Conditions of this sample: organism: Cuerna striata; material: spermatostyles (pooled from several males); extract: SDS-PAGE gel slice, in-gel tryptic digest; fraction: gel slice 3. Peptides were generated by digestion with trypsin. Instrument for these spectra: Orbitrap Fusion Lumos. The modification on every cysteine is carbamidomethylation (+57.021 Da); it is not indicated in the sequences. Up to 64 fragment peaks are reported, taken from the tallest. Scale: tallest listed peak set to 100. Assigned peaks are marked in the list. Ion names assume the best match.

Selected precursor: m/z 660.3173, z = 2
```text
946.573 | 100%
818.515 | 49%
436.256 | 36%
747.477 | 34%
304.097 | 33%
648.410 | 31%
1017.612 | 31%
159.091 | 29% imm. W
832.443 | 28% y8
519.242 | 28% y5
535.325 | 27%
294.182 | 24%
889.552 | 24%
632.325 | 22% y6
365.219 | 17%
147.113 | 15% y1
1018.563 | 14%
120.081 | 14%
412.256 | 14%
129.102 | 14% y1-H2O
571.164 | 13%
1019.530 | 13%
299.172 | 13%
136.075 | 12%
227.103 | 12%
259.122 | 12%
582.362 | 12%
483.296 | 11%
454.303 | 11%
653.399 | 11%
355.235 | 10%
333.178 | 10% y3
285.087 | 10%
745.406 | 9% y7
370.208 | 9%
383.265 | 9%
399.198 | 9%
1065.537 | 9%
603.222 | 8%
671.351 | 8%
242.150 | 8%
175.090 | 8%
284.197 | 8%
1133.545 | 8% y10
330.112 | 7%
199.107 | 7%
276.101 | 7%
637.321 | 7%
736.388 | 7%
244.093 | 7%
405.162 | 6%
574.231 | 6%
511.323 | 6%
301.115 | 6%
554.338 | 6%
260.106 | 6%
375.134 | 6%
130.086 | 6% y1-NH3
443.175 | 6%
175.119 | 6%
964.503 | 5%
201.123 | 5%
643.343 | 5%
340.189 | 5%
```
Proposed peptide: WDWSLIGEGEK
Estimated probability: 99%
Mods: none | Molecular formula: C61H86N14O19 | Intensity explained: 18% | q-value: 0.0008
Likely interfering peptide: GDMAGAAVIVAAFK/2 at m/z 660.85, with 294.182 y2 | 304.097 b3 | 365.219 y3 | 375.134 b4 | 436.256 y4 | 535.325 y5 | 574.231 b7 | 648.410 y6 | 747.477 y7 | 818.515 y8 | 889.552 y9 | 946.573 y10 | 1017.612 y11